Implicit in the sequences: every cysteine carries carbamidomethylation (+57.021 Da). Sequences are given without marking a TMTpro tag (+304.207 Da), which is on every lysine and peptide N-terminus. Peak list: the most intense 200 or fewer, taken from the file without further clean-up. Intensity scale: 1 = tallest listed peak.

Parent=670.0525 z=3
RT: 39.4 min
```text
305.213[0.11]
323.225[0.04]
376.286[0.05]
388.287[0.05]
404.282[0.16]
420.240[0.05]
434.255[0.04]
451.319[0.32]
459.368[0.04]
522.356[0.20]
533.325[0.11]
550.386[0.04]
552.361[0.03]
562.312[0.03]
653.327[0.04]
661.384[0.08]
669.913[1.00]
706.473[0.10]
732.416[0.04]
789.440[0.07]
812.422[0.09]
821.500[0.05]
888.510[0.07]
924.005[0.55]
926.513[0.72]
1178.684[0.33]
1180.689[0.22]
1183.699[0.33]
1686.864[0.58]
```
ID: VEQANNARDALAK
Confidence: almost certain
Modified residues: only the fixed ones; Calculated mass: 2007.1358 Da; Explained intensity: 22%; Backbone bonds with an ion: 8 of 12; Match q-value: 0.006; Protein match: Unconventional myosin-VI (MYO6, Q9UM54); Protein positions: 413-425; Order taken from the database: N5-R8, A10-L11
Interpreted peaks:
305.213,whole tag
376.286,a1+
404.282,b1+
451.319,y1+
522.356,y2+
533.325,b2+
661.384,b3+
706.473,y4+
732.416,b4+
821.500,y5+

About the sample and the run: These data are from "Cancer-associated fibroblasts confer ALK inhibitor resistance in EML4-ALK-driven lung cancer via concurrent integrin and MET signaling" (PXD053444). This one is from Homo sapiens. Sample conditions: run type: fraction series; extract: whole proteome (no phospho-enrichment); tmt channels: vehicle (DMSO) or ALK inhibitor (AL1), monoculture or coculture with fibroblasts, 4 replicates each; fraction: 13. Protease for the digest: trypsin. Instrument of acquisition: Q Exactive.